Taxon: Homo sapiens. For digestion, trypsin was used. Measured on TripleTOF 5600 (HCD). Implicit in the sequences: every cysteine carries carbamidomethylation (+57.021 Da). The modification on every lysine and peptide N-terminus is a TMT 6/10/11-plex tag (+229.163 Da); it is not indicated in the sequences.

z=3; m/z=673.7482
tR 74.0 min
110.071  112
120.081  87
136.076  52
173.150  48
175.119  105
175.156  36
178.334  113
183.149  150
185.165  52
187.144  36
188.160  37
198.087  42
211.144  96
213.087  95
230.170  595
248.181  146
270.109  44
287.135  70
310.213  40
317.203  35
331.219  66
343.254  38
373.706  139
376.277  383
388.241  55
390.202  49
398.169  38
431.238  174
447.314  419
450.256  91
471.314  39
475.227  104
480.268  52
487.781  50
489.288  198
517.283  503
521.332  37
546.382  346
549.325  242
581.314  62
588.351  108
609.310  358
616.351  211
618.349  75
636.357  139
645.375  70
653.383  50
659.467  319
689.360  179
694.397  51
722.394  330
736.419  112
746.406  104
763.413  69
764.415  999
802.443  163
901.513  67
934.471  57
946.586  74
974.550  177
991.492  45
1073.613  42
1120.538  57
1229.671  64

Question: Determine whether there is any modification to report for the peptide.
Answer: None.

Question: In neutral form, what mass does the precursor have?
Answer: It comes to 2018.223 Da, via (m/z − 1.00728) × 3.

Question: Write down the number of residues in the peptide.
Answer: 15 residues.

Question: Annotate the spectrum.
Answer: 136.076 (immonium Y); 230.170 (whole tag); 310.213 (internal-PLV); 376.277 (y1); 447.314 (y2); 450.256 (b2); 521.332 (a3); 546.382 (y3); 549.325 (b3); 618.349 (b4-H2O); 636.357 (b4); 659.467 (y4); 736.419 (a5); 746.406 (b5-H2O); 764.415 (b5); 974.550 (b7); 1073.613 (b8); 1229.671 (b10-H2O)

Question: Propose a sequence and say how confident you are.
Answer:
1) YGVSQPLVSSIIVAK (99%)